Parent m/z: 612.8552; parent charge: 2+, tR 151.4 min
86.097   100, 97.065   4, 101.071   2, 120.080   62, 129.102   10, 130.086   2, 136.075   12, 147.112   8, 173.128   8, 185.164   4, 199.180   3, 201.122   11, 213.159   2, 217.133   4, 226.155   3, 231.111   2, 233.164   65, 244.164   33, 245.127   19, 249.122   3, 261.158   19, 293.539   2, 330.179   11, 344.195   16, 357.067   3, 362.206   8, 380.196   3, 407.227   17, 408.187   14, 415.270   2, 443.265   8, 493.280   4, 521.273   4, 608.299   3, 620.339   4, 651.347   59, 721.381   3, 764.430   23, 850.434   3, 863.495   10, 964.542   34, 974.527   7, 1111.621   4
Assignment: IFTVLPFYPK
Chance of being right: 0.99
Also possible: none in contention
Mods: none | Molecular formula: C64H93N11O13 | Theoretical neutral mass: 1223.6954 Da | Intensity explained: 91% | Backbone bonds with an ion: 8 of 9 | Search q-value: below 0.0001 | Source protein: E3 ubiquitin-protein ligase TOM1 (TOM1, Q03280) | Protein positions: 1292-1301 | Observed mass: 1223.696 Da
Peak labels: L/I immonium (86.10) | F immonium (120.08) | y1-H2O (129.10) | y1-NH3 (130.09) | Y immonium (136.08) | y1 (147.11) | internal TV-CO (173.13) | internal VL-CO (185.16) | internal TV (201.12) | internal VL (213.16) | internal PF-CO (217.13) | y2-H2O (226.16) | internal FT-H2O (231.11) | a2 (233.16) | y2 (244.16) | internal PF (245.13) | internal FT (249.12) | b2 (261.16) | b3-H2O (344.20) | b3 (362.21) | y3 (407.23) | internal PFY (408.19) | b4-H2O (443.27) | internal LPFY (521.27) | y5 (651.35) | y6 (764.43) | y7 (863.50) | y8 (964.54) | y9 (1111.62)

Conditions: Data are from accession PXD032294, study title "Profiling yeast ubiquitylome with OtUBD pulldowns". The sample derives from Saccharomyces cerevisiae. Sample details: material: whole cell lysate, affinity pulldown eluate; medium: YPD; time: mid-exponential phase. The protease here was trypsin. Which instrument? Q Exactive.